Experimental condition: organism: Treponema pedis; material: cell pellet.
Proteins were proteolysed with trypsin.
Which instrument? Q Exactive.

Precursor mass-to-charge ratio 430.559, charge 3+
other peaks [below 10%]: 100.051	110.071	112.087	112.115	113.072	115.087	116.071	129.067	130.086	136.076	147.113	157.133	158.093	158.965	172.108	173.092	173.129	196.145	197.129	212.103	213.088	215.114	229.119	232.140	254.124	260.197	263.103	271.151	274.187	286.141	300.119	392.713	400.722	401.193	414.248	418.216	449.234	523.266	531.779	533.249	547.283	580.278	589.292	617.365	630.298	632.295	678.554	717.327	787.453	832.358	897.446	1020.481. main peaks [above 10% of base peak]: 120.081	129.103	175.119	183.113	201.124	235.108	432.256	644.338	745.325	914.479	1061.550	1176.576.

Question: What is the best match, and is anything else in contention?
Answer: LDFNRPDSIGR, probability 99%

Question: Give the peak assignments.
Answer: immonium R-NH3 = 112.087 | immonium F = 120.081 | y1-NH3 = 158.093 | y1 = 175.119 | a2 = 201.124 | int PD = 213.088 | y2-NH3 = 215.114 | b2 = 229.119 | y2 = 232.140 | int DF-CO = 235.108 | int DF = 263.103 | int NR = 271.151 | int PDS = 300.119 | y7^2 = 400.722 | y4-H2O = 414.248 | int FNR = 418.216 | y4 = 432.256 | y8-NH3^2 = 449.234 | int DFNR = 533.249 | y5 = 547.283 | y10-NH3^2 = 580.278 | y6 = 644.338 | y8-NH3 = 897.446 | y8 = 914.479 | y9 = 1061.550 | y10 = 1176.576

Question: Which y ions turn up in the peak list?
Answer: y1, y2, y4, y5, y6, y7, y8, y9 and y10.